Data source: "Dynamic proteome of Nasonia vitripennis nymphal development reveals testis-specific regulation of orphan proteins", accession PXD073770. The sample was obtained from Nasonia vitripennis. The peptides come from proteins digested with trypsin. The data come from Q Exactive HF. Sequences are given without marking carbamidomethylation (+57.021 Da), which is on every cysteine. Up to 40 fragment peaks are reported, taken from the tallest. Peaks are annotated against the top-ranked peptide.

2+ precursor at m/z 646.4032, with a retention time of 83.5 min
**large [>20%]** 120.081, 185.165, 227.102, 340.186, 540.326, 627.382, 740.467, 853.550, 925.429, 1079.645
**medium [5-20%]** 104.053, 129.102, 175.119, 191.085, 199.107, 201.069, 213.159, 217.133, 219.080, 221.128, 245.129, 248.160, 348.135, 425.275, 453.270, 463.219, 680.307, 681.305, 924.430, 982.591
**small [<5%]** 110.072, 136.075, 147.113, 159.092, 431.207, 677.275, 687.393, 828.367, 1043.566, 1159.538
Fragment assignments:
175.119	y1+
627.382	y5+
740.467	y6+
853.550	y7+
982.591	y8+
1079.645	y9+
540.326	y9++
213.159	b2+
185.165	a2+
199.107	int PE-CO
227.102	int PE
340.186	int LPE
453.270	int LPEI
Proposed peptide: VLPEIIPILER 99%
Chemical formula: C61H106N14O16; Monoisotopic mass: 1290.7911 Da; Precursor mass error: +0.6 ppm; Explained intensity: 66%; Cleavages seen: 6 of 10; Protein: DAD domain-containing protein (A0A7M7M662); Taxon: Nasonia vitripennis